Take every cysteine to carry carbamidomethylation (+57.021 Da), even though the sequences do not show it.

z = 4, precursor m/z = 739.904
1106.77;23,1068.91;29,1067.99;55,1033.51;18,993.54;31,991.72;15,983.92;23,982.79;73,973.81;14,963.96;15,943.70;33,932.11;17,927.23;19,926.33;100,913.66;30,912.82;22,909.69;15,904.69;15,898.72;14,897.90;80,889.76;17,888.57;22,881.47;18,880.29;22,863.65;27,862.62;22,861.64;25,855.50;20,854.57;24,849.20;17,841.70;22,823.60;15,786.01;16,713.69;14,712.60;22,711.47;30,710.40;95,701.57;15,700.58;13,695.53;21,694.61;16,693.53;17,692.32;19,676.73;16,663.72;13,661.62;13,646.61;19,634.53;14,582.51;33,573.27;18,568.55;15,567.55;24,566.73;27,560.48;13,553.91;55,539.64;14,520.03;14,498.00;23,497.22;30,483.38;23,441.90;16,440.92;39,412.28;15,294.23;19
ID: KGEEEHLGILGPQLHADVGDKVNIIFK
ID confidence: 99%
Formula: C133H214N36O40
Monoisotopic mass: 2955.5818 Da
Share of listed intensity explained: 53%
Precursor neutral mass: 2955.587 Da
Order taken from the database: G2-E5, Q13-V18, G19-D20, K21-V22, N23-I25, F26-K27
Annotation:
* 294.23 = y2
* 412.28 = b7^2
* 440.92 = b8^2
* 497.22 = b9^2
* 553.91 = b10^2
* 573.27 = b5
* 582.51 = b11^2
* 634.53 = y5
* 692.32 = b6-H2O
* 710.40 = b6
* 711.47 = b6 iso1
* 823.60 = b7
* 849.20 = y15^2
* 861.64 = y7
* 880.29 = b8
* 897.90 = y16^2
* 926.33 = y17^2
* 943.70 = y26^3
* 982.79 = y18^2
* 993.54 = b9
* 1033.51 = y9
* 1067.99 = y20^2
* 1106.77 = b10

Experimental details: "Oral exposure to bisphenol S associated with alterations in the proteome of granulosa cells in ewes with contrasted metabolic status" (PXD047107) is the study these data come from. Taxon: Ovis aries. Sample conditions: strain: Ile-de-France; material: granulosa cells from preovulatory follicles; fraction: gel band 1. For digestion, trypsin was used. The spectra were recorded on LTQ Orbitrap Velos. MS2 resolution: low (0.5 m/z tolerance).